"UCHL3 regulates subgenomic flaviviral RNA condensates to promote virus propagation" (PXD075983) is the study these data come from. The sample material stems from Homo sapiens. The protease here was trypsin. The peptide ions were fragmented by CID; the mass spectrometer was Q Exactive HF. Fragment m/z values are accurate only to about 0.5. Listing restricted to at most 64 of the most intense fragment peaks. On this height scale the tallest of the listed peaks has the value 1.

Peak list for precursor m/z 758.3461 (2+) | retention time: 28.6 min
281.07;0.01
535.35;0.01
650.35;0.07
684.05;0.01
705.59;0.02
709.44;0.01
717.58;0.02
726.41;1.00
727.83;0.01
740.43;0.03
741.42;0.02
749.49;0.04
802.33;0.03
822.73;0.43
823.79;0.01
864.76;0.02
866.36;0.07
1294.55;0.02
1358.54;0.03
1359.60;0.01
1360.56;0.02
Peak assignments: 650.35 = b3 | 866.36 = y8 | 749.49 = p-H2O²⁺ | 535.35 = b2
Candidate: (tmtpro)-TEDNM(ox)GGC(cam)GVR
Probability: 60%
Observed mass: 1514.678 Da